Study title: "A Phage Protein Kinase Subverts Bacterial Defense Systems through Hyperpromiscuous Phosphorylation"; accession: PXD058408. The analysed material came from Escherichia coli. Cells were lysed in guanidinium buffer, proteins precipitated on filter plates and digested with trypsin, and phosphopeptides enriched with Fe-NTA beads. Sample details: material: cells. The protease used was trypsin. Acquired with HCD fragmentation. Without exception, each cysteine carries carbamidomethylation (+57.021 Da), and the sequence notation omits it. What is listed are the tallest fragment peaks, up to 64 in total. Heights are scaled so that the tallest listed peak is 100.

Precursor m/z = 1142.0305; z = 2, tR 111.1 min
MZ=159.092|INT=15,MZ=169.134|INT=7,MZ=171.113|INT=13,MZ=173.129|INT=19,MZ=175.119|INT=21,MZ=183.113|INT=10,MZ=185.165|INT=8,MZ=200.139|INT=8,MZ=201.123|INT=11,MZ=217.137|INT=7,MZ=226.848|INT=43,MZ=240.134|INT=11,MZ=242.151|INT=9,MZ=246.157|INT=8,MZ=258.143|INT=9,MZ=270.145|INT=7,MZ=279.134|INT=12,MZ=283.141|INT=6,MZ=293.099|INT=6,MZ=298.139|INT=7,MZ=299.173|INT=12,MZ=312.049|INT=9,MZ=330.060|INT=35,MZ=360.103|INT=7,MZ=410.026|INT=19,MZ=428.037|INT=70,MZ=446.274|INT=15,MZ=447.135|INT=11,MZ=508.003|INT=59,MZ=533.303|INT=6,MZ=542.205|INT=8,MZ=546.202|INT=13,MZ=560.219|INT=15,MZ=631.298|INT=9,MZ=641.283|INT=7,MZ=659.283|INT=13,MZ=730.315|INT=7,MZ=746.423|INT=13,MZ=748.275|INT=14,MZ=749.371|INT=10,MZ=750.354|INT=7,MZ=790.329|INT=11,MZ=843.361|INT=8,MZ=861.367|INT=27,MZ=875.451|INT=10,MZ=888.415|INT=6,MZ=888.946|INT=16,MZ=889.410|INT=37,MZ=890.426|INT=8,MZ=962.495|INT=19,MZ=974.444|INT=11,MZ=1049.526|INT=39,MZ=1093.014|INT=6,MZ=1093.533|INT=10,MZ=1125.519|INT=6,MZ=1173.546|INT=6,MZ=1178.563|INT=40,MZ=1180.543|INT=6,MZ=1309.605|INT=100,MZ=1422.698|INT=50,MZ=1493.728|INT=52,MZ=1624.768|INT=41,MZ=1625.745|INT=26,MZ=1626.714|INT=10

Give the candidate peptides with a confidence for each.
LSDEDVMAIMESSESNVSLAR, 99%

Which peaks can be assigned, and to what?
y1: 175.119
y2: 246.157
y4: 446.274
y7: 746.423
y8: 875.451
y9: 962.495
y10: 1049.526
y11: 1178.563
y12: 1309.605
y13: 1422.698
y14: 1493.728
y15: 1624.768
b2: 201.123
b5: 560.219
b6: 659.283
b7: 790.329
b8: 861.367
b9: 974.444
b2-H2O: 183.113
b3-H2O: 298.139
b5-H2O: 542.205
b6-H2O: 641.283
b8-H2O: 843.361
a2: 173.129
internal DED: 360.103
internal SDED: 447.135

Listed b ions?
b2, b5, b6, b7, b8 and b9.

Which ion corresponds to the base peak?
For m/z 1309.605, the assignment is y12: the last 12 residues (MESSESNVSLAR), charge 1+.

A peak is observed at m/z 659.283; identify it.
m/z: 659.283 | Ion: b6 | Description: the first 6 residues (LSDEDV), charge 1+

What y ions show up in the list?
y1, y2, y4, y7, y8, y9, y10, y11, y12, y13, y14 and y15.